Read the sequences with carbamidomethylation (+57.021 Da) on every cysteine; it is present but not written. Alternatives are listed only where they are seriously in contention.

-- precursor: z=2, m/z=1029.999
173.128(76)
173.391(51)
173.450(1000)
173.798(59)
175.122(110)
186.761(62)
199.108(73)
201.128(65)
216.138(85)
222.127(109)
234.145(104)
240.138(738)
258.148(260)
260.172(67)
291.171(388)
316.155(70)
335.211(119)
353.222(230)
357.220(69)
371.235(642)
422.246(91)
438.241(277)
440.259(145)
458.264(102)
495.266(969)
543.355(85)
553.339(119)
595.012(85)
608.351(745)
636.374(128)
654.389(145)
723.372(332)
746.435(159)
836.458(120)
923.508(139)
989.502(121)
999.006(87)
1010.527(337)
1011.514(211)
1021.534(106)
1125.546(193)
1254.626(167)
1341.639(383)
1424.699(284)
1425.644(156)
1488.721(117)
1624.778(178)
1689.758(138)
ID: EKISLM[+15.9949]SEDSSLDIGFGSK (99%)
Theoretical neutral mass: 2057.9827 Da
Explained intensity: 63%
Backbone bonds with an ion: 14 of 18
From protein: FAD dependent oxidoreductase (fixC, D5REM2)
Neutral mass: 2057.983 Da
Interpreted peaks: {"y_2": 234.145, "y_3": 291.171, "y_4": 438.241, "y_5": 495.266, "y_6": 608.351, "y_7": 723.372, "y_8": 836.458, "y_9": 923.508, "y_10": 1010.527, "y_11": 1125.546, "y_13": 1341.639, "b_2": 258.148, "b_3": 371.235, "b_4": 458.264, "y_2-H2O": 216.138, "b_2-H2O": 240.138, "b_3-H2O": 353.222, "b_4-H2O": 440.259, "b_5-H2O": 553.339, "b_6-CH4SO": 654.389, "int. IS": 201.128, "int. SLD": 316.155}

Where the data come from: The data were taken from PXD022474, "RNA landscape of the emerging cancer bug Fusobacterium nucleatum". The sample was obtained from Fusobacterium nucleatum subsp. nucleatum ATCC 23726. Sample conditions: strain: ATCC 23726. The peptides come from proteins digested with trypsin. The fragmentation method was HCD, and the measurements were made on Orbitrap Fusion.